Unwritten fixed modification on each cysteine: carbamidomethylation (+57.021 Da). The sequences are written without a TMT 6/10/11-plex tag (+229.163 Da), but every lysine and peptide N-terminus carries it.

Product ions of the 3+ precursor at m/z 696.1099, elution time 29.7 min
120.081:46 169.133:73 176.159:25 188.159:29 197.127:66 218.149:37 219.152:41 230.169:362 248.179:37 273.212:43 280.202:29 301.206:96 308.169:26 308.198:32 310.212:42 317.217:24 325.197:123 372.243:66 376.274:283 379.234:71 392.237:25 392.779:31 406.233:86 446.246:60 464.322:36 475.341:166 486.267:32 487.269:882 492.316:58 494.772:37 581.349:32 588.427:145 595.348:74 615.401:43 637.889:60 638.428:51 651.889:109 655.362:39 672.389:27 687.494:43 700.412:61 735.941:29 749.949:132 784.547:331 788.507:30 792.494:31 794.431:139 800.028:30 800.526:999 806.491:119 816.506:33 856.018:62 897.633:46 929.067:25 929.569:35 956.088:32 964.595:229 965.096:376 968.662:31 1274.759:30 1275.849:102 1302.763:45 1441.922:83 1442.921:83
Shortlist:
1) AADPARPPLALPVIVK (near certain, 99%)
Modified residues: only the fixed ones | Formula: C92[13C]8H170N22[15N]2O23 | Precursor mass error: -0.1 ppm | Bond coverage: 12 of 15 | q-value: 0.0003 | Order not fixed by the main ion series: P4-A5, P7-L9
Annotated peaks:
169.13,int(PV-CO)
197.13,int(PV)
230.17,cleaved tag
273.21,a1
301.21,b1
308.20,int(PPL)
310.21,int(LPV)
325.20,int(PAR)
372.24,b2
376.27,y1
379.23,int(PPLA)
392.78,y5²⁺
406.23,b6²⁺
446.25,b7-NH3²⁺
475.34,y2
487.27,b3
492.32,int(PPLAL)
494.77,b8-NH3²⁺
588.43,y3
595.35,b10²⁺
638.43,y10²⁺
651.89,b11²⁺
655.36,b5
687.49,y4
700.41,b12²⁺
749.95,b13²⁺
784.55,y5
794.43,b6-NH3
800.53,y13²⁺
806.49,b14²⁺
856.02,b15²⁺
897.63,y6
968.66,y7
1275.85,y10
1302.76,b11

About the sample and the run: Derived from Gallus gallus. Experimental condition: strain: specific-pathogen-free chicken; material: bursa of Fabricius; fraction: 5. The protease here was trypsin. How were the spectra acquired? On Q Exactive Plus, using HCD.